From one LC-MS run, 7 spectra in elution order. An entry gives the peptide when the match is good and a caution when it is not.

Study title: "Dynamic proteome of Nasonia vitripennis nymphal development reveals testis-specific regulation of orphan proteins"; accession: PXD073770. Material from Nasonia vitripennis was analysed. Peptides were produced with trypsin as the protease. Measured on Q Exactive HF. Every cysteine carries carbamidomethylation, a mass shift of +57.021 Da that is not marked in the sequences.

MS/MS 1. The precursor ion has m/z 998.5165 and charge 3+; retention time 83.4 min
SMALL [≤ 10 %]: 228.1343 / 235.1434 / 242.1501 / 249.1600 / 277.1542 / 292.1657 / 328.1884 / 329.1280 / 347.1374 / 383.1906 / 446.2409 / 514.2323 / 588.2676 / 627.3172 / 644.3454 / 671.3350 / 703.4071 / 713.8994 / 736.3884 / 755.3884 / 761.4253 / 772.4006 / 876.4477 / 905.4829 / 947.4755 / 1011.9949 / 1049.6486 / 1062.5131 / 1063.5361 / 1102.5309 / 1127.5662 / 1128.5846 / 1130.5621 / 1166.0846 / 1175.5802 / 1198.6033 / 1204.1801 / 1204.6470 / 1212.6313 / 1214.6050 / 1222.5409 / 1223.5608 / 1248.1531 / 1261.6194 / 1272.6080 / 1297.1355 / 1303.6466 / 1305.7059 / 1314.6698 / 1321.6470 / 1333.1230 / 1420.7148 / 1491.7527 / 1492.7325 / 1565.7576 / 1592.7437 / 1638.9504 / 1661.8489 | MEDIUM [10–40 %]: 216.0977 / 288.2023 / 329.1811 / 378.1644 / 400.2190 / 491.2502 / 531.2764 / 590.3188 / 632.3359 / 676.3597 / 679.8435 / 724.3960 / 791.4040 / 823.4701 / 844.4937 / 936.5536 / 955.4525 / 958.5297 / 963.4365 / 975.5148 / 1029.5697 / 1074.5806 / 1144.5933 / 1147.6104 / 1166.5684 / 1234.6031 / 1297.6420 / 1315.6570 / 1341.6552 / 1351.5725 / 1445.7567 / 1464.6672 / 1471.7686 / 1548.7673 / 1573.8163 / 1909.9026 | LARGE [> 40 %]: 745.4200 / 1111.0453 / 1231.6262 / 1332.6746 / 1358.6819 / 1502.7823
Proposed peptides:
1. IYKLNEDVVCSVAGITSDANVLTNELR (high)
Bonds covered: 19 of 26
Protein: Proteasome subunit alpha type (A0A7M7QWT6)
Neutral mass: 2992.528 Da
Labelled peaks: 216.0977 -> internal TN | 228.1343 -> internal LN | 242.1501 -> internal AGI | 249.1600 -> a2+ | 277.1542 -> b2+ | 288.2023 -> y2+ | 292.1657 -> internal YK | 329.1280 -> internal VCS-H2O | 329.1811 -> internal LTN | 347.1374 -> internal VCS | 400.2190 -> y3-NH3+ | 632.3359 -> y5+ | 745.4200 -> y6+ | 761.4253 -> b6+ | 844.4937 -> y7+ | 876.4477 -> b7+ | 958.5297 -> y8+ | 975.5148 -> b8+ | 1029.5697 -> y9+ | 1074.5806 -> b9+ | 1127.5662 -> y10-NH3+ | 1144.5933 -> y10+ | 1214.6050 -> y11-NH3+ | 1231.6262 -> y11+ | 1234.6031 -> b10+ | 1303.6466 -> b11-H2O+ | 1314.6698 -> y12-H2O+ | 1315.6570 -> y12-NH3+ | 1321.6470 -> b11+ | 1332.6746 -> y12+ | 1420.7148 -> b12+ | 1445.7567 -> y13+ | 1491.7527 -> b13+ | 1502.7823 -> y14+ | 1548.7673 -> b14+ | 1573.8163 -> y15+ | 1661.8489 -> b15+

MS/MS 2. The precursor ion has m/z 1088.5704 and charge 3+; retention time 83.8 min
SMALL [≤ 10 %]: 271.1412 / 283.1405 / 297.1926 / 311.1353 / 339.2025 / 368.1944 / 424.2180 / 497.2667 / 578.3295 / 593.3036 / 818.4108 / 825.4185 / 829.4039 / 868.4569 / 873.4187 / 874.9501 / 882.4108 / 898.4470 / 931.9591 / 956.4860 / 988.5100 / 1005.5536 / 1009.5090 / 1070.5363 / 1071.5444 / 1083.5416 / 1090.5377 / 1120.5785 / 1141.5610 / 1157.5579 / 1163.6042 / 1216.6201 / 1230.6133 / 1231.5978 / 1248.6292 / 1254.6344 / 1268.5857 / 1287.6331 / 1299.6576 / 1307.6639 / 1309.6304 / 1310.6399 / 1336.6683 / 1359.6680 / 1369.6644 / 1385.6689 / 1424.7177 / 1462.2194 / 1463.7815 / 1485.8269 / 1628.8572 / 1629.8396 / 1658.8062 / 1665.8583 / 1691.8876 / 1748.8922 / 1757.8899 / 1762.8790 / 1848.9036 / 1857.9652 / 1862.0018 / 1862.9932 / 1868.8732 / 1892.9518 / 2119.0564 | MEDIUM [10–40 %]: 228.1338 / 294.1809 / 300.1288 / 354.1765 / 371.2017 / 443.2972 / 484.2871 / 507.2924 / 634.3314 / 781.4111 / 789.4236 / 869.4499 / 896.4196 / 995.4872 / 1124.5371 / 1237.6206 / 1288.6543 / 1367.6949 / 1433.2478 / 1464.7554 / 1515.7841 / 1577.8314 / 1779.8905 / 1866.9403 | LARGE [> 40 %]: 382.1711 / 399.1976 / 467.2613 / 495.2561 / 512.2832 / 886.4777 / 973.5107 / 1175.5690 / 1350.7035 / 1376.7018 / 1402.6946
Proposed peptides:
1. GAGNVIPGGATLHFDVELINISDSPPNANVFK (fairly high)
Bonds covered: 17 of 31
Neutral mass: 3262.689 Da
Labelled peaks: 228.1338 -> internal IN | 271.1412 -> internal GNV | 283.1405 -> internal PNA | 294.1809 -> y2+ | 300.1288 -> b4+ | 371.2017 -> a5+ | 382.1711 -> b5-NH3+ | 399.1976 -> b5+ | 484.2871 -> a6+ | 495.2561 -> b6-NH3+ | 507.2924 -> y4+ | 512.2832 -> b6+ | 578.3295 -> y5+ | 593.3036 -> internal PPNANV | 789.4236 -> y7+ | 818.4108 -> b17++ | 869.4499 -> y8-NH3+ | 874.9501 -> b18++ | 886.4777 -> y8+ | 956.4860 -> y9-NH3+ | 973.5107 -> y9+ | 988.5100 -> b20++ | 1070.5363 -> y10-H2O+ | 1157.5579 -> y11-H2O+ | 1175.5690 -> y11+ | 1288.6543 -> y12+ | 1299.6576 -> y24++ | 1367.6949 -> y26-H2O++ | 1376.7018 -> y26++ | 1385.6689 -> y13-NH3+ | 1402.6946 -> y13+ | 1424.7177 -> y27-NH3++ | 1433.2478 -> y27++ | 1515.7841 -> y14+ | 1628.8572 -> y15+ | 1748.8922 -> b18+ | 1757.8899 -> y16+ | 2119.0564 -> y19+

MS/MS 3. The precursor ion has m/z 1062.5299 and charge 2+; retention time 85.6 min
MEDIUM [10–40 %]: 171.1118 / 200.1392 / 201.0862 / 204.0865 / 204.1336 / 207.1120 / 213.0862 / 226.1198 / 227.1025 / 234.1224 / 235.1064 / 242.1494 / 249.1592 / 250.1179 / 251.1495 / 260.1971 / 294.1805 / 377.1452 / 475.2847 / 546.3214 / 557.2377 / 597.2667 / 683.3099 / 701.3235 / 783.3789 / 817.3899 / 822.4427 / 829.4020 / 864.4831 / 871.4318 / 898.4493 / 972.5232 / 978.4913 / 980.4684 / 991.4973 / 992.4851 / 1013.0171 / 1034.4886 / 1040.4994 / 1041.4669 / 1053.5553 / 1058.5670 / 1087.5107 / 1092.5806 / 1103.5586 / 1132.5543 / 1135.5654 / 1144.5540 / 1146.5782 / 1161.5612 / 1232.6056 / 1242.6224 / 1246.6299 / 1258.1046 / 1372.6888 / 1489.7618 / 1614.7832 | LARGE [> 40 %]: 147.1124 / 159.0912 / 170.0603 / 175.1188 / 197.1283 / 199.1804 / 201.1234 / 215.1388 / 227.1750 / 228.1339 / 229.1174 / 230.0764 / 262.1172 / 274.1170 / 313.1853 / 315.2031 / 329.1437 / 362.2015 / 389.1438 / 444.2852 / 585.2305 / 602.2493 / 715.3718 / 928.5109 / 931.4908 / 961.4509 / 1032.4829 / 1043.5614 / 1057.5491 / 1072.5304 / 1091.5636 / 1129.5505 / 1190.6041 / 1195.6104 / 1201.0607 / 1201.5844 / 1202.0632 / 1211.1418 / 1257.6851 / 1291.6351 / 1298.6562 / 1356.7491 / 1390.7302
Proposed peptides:
1. DLPANELELGPLPSGWEMR (low)
Neutral mass: 2123.045 Da
Labelled peaks: 159.0912 -> immonium W | 175.1188 -> y1+ | 201.1234 -> a2+ | 229.1174 -> b2+ | 978.4913 -> b9-NH3+ | 1072.5304 -> y9+ | 1129.5505 -> y10+ | 1132.5543 -> b11-NH3+ | 1242.6224 -> y11+

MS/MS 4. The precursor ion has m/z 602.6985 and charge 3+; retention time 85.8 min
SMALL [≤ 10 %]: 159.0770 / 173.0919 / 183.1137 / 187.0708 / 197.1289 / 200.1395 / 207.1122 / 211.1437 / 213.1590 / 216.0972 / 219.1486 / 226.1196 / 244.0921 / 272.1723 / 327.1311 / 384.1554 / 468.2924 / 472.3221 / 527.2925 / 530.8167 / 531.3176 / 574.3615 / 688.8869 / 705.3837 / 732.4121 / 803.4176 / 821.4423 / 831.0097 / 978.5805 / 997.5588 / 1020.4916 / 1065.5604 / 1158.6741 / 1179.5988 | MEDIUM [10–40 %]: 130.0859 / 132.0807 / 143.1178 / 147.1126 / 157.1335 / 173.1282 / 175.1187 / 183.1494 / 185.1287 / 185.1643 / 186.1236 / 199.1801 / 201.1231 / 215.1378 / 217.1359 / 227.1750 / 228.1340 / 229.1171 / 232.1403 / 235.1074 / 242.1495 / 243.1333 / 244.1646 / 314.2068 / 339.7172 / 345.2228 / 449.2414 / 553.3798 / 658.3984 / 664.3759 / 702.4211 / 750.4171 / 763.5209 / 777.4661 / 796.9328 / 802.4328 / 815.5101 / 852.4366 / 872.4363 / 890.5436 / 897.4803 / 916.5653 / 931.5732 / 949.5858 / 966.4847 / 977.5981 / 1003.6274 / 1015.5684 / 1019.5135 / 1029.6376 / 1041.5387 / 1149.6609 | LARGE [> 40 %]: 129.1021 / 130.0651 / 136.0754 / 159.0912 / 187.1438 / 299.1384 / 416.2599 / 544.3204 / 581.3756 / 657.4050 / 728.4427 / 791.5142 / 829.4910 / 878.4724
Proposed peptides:
1. RLPTLPLWTALQALGR (high)
Bonds covered: 12 of 15
Neutral mass: 1805.074 Da
Labelled peaks: 159.0912 -> immonium W | 175.1187 -> y1+ | 232.1403 -> y2+ | 242.1495 -> internal ALG | 339.7172 -> b6++ | 345.2228 -> y3+ | 416.2599 -> y4+ | 468.2924 -> b4+ | 527.2925 -> y5-NH3+ | 530.8167 -> b9-H2O++ | 531.3176 -> b9-H2O++ M+1 | 544.3204 -> y5+ | 553.3798 -> a5+ | 581.3756 -> b5+ | 657.4050 -> y6+ | 728.4427 -> y7+ | 763.5209 -> a7+ | 791.5142 -> b7+ | 829.4910 -> y8+ | 977.5981 -> b8+ | 997.5588 -> y9-H2O+ | 1015.5684 -> y9+
Probably co-isolated: SLLLLNYLVR (2+, m/z 602.38): 201.1231 -> b2+ | 314.2068 -> b3+ | 664.3759 -> y5+ | 777.4661 -> y6+ | 890.5436 -> y7+ | 1003.6274 -> y8+ | 1029.6376 -> b9+

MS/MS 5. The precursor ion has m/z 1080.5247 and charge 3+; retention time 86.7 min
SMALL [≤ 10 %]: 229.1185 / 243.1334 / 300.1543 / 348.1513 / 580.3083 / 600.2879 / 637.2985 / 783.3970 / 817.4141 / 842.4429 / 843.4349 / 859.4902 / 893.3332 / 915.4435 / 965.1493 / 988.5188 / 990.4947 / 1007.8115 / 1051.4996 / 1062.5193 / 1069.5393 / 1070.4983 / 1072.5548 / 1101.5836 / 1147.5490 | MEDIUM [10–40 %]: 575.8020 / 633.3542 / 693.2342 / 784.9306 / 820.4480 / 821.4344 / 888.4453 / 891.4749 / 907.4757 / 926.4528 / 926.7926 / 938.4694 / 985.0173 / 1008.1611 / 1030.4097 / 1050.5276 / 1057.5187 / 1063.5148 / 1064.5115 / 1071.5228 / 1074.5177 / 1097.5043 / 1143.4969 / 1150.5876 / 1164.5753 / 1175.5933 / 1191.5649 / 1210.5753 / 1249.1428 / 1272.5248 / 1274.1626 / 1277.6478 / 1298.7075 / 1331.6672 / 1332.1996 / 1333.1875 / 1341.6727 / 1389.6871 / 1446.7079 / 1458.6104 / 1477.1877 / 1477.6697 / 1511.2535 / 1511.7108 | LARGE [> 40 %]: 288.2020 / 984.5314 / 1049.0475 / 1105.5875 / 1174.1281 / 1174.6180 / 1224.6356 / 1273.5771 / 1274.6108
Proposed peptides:
1. AFEDDDVTHIEGEVNPVRDLEIISEELR (high)
Bonds covered: 14 of 27
Protein: Obg-like ATPase 1 (A0A7M7LS78)
Neutral mass: 3238.552 Da
Labelled peaks: 288.2020 -> y2+ | 300.1543 -> internal IEG | 348.1513 -> b3+ | 693.2342 -> b6+ | 784.9306 -> y13++ | 859.4902 -> y7+ | 891.4749 -> y15++ | 984.5314 -> y17++ | 988.5188 -> y8+ | 1030.4097 -> b9+ | 1049.0475 -> y18++ | 1074.5177 -> precursor-H2O+++ | 1105.5875 -> y19++ | 1143.4969 -> b10+ | 1174.1281 -> y20++ | 1224.6356 -> y21++ | 1272.5248 -> b11+ | 1274.1626 -> y22++ | 1331.6672 -> y23++ | 1446.7079 -> y25++ | 1458.6104 -> b13+ | 1511.2535 -> y26++

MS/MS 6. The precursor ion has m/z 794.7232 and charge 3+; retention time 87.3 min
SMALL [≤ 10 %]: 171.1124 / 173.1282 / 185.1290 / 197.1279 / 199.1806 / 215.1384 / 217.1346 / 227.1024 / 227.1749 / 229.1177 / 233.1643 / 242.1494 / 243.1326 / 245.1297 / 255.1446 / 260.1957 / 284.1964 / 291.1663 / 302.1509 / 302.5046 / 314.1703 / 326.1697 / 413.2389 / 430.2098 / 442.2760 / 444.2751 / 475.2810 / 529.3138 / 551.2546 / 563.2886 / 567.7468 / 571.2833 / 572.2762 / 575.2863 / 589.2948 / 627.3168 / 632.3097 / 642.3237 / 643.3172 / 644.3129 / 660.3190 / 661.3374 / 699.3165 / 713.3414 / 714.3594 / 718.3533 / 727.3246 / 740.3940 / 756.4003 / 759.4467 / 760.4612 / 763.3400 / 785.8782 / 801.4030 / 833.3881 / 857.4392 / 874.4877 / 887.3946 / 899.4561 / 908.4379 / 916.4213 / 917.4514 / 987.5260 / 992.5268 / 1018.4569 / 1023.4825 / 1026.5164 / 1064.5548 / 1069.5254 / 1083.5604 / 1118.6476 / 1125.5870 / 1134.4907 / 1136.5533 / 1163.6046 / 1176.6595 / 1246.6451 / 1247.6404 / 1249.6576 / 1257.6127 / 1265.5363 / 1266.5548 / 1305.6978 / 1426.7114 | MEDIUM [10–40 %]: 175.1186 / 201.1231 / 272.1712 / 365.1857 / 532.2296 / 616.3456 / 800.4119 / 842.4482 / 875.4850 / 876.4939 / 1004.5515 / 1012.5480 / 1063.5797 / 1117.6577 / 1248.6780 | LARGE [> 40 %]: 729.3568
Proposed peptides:
1. VAMQDATAQM[+15.9949]AMLQFISSGLPR (high)
Bonds covered: 13 of 21
Protein: Aconitate hydratase, mitochondrial (A0A7M7IW42)
Neutral mass: 2381.148 Da
Labelled peaks: 171.1124 -> b2+ | 175.1186 -> y1+ | 255.1446 -> y2-NH3+ | 272.1712 -> y2+ | 302.1509 -> b3+ | 430.2098 -> b4+ | 442.2760 -> y4+ | 529.3138 -> y5+ | 616.3456 -> y6+ | 699.3165 -> b7-H2O+ | 876.4939 -> y8+ | 916.4213 -> b9+ | 987.5260 -> y9-NH3+ | 1004.5515 -> y9+ | 1134.4907 -> b11+ | 1248.6780 -> y11+ | 1265.5363 -> b12+
Probably co-isolated: DDKTGLGLPEVMLGLLPGGGGTQR (3+, m/z 794.42): 575.2863 -> y6+ | 632.3097 -> y7+ | 800.4119 -> b8+ | 842.4482 -> y9+ | 1012.5480 -> y11+ | 1026.5164 -> b10+

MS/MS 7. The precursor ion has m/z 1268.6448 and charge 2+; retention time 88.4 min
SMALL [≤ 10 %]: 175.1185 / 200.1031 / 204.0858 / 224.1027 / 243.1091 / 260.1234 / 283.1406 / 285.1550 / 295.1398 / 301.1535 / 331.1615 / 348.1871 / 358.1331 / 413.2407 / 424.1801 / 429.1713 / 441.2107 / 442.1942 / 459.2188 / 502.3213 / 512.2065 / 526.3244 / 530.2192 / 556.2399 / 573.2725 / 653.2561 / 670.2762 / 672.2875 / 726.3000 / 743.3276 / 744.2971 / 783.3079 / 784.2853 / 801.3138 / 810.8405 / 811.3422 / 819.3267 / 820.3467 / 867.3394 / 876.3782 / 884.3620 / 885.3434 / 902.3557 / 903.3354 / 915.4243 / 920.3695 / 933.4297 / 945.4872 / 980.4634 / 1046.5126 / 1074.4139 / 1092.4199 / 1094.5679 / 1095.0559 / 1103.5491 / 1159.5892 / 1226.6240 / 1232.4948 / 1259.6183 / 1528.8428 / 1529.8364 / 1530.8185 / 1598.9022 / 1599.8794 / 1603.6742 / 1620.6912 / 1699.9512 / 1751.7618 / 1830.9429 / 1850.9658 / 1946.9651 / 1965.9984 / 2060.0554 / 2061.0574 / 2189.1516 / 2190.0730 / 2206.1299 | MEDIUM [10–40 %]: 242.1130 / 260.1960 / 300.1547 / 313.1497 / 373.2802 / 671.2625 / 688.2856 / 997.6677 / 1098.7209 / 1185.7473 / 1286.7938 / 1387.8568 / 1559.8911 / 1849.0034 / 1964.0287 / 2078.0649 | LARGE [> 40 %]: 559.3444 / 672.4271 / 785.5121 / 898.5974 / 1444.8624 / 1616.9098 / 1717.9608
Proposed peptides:
1. ASTAQNDMTGDGTTSTVLLIGELLK (high)
Bonds covered: 21 of 24
Protein: T-complex protein 1 subunit zeta (100116924, A0A7M7G7V0)
Neutral mass: 2535.275 Da
Labelled peaks: 200.1031 -> internal AQ | 242.1130 -> b3-H2O+ | 243.1091 -> internal QN | 260.1234 -> b3+ | 260.1960 -> y2+ | 300.1547 -> internal IGE | 313.1497 -> b4-H2O+ | 331.1615 -> b4+ | 358.1331 -> internal QND | 373.2802 -> y3+ | 413.2407 -> internal LIGE | 429.1713 -> internal AQND | 441.2107 -> b5-H2O+ | 442.1942 -> b5-NH3+ | 459.2188 -> b5+ | 502.3213 -> y4+ | 556.2399 -> b6-NH3+ | 559.3444 -> y5+ | 670.2762 -> b7-H2O+ | 671.2625 -> b7-NH3+ | 672.4271 -> y6+ | 688.2856 -> b7+ | 785.5121 -> y7+ | 801.3138 -> b8-H2O+ | 819.3267 -> b8+ | 898.5974 -> y8+ | 902.3557 -> b9-H2O+ | 920.3695 -> b9+ | 997.6677 -> y9+ | 1074.4139 -> b11-H2O+ | 1092.4199 -> b11+ | 1094.5679 -> y21-H2O++ | 1095.0559 -> y21-NH3++ | 1098.7209 -> y10+ | 1185.7473 -> y11+ | 1232.4948 -> b13-H2O+ | 1286.7938 -> y12+ | 1387.8568 -> y13+ | 1444.8624 -> y14+ | 1559.8911 -> y15+ | 1598.9022 -> y16-H2O+ | 1599.8794 -> y16-NH3+ | 1616.9098 -> y16+ | 1620.6912 -> b17-H2O+ | 1699.9512 -> y17-H2O+ | 1717.9608 -> y17+ | 1751.7618 -> b18+ | 1849.0034 -> y18+ | 1964.0287 -> y19+ | 2060.0554 -> y20-H2O+ | 2061.0574 -> y20-NH3+ | 2078.0649 -> y20+ | 2206.1299 -> y21+